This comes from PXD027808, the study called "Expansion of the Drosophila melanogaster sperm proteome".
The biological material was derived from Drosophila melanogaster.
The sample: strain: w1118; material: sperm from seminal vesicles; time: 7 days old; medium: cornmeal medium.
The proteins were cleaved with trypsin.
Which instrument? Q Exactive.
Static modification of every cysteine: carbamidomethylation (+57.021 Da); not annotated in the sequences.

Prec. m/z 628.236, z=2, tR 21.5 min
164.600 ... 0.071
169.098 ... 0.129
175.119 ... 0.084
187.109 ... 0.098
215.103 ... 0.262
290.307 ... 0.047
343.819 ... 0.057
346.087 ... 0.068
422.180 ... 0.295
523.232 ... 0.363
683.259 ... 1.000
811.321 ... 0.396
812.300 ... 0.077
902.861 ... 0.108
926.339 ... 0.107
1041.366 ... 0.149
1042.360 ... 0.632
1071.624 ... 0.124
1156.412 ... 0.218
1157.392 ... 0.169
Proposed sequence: VDDDQCTCSR (99%)
PTMs: only the fixed ones
Calculated mass: 1254.4605 Da
Bonds covered: 8 of 9
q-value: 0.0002
Assigned peaks: [(175.119, "y1"), (187.109, "a2"), (215.103, "b2"), (346.087, "internal-DDD"), (422.180, "y3"), (523.232, "y4"), (683.259, "y5"), (811.321, "y6"), (926.339, "y7"), (1041.366, "y8"), (1156.412, "y9")]